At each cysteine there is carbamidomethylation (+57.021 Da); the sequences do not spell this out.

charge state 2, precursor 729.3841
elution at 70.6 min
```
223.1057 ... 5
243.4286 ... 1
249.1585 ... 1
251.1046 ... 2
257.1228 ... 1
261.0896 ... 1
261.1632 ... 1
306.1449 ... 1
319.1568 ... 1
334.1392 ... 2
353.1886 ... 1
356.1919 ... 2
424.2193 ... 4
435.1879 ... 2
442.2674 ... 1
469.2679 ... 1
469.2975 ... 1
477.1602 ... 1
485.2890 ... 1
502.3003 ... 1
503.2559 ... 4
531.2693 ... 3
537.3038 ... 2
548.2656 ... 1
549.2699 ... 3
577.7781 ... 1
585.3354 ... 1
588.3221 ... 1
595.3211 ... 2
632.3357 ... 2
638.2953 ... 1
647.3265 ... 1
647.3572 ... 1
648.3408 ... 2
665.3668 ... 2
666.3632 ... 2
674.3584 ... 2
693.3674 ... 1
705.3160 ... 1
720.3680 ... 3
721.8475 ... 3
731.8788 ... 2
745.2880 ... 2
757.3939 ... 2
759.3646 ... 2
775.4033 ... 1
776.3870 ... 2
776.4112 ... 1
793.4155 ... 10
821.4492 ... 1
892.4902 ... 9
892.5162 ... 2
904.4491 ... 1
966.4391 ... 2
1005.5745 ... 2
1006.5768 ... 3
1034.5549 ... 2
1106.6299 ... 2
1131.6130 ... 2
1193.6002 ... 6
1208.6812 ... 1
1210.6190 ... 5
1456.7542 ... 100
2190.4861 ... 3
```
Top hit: SYTTLVQQIYNK (prob. 0.99)
PTMs: none
Mass error: -1.7 ppm
Bond coverage: 7 of 11
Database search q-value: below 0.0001
Protein match: ATP-binding cassette transporter abc4 (abc4, Q9P7V2)
Protein's organism: Schizosaccharomyces pombe
Precursor neutral mass: 1456.754 Da
What each peak is: 424.2193 (y3) | 537.3038 (y4) | 665.3668 (y5) | 892.4902 (y7) | 1005.5745 (y8) | 1106.6299 (y9) | 251.1046 (b2) | 793.4155 (b7) | 1034.5549 (b9) | 648.3408 (y5-NH3) | 334.1392 (b3-H2O) | 435.1879 (b4-H2O) | 548.2656 (b5-H2O) | 775.4033 (b7-H2O) | 776.3870 (b7-NH3) | 904.4491 (b8-NH3) | 223.1057 (a2) | 356.1919 (int(VQQ)) | 442.2674 (int(TLVQ))

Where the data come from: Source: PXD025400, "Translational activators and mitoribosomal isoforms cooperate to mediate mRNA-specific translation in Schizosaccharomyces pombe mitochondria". The sample was obtained from Schizosaccharomyces pombe 927. The sample: material: mitochondria; extract: anti-cMyc immunoprecipitate. Digested with trypsin. The instrument in this experiment was timsTOF Pro.